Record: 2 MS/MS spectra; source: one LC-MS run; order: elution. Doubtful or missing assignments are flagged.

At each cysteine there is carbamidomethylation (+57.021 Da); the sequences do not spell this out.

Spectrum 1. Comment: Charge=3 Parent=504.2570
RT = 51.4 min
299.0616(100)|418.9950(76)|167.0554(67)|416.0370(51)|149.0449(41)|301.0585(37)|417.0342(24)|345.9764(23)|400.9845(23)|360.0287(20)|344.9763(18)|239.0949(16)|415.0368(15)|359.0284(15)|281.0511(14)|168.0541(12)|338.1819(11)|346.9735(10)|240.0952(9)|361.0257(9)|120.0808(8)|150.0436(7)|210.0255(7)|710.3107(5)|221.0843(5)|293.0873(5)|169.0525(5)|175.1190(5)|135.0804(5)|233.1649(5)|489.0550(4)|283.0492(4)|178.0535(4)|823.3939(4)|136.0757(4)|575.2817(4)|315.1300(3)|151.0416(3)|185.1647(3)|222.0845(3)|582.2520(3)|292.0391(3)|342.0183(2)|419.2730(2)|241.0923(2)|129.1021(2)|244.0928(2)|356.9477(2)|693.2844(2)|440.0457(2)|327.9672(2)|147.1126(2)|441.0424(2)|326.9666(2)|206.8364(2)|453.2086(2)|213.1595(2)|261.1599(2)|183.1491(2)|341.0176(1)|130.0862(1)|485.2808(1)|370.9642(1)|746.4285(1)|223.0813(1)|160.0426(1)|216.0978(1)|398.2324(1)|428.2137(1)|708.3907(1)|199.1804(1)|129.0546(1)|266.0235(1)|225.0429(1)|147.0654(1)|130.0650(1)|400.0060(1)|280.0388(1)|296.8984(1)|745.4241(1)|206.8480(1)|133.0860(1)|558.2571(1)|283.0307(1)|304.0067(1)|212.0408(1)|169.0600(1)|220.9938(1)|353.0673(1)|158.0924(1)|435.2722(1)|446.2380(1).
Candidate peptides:
1) FLANEILQEDYR [90%]
Ion assignments:
338.1819,y2
120.0808,imm F
710.3107,y5
175.1190,y1
233.1649,a2
823.3939,y6
136.0757,imm Y
575.2817,b5
582.2520,y4
693.2844,y5-NH3
453.2086,y3
261.1599,b2
558.2571,b5-NH3
158.0924,y1-NH3
446.2380,b4

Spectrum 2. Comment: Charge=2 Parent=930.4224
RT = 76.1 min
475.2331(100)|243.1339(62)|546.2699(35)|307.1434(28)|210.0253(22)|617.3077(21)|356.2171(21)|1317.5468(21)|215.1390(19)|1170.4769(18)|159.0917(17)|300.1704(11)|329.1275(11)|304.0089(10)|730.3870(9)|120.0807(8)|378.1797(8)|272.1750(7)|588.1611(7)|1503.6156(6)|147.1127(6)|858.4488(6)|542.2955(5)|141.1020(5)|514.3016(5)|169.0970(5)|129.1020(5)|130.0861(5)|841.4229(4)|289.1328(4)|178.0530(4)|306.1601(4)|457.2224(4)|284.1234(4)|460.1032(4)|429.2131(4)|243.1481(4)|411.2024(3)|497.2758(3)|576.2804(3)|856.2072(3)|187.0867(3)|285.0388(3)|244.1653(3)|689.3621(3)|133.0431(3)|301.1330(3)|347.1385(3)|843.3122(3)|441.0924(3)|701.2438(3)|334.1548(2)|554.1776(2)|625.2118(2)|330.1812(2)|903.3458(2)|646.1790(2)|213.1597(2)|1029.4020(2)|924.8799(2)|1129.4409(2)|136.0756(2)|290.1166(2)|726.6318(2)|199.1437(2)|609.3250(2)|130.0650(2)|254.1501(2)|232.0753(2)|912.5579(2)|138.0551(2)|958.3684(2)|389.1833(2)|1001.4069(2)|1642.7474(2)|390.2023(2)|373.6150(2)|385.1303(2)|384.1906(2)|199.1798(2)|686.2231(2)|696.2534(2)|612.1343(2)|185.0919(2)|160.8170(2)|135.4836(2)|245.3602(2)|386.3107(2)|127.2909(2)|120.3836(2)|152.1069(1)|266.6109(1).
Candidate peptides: no peptide assigned

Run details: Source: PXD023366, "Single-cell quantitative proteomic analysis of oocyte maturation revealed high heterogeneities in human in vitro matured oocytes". This sample is of Homo sapiens origin. Experimental condition: material: oocyte (single cell); time: metaphase II; treatment: in vitro maturation. The protease used was trypsin. Fragmentation was carried out by HCD, with Q Exactive HF as the instrument.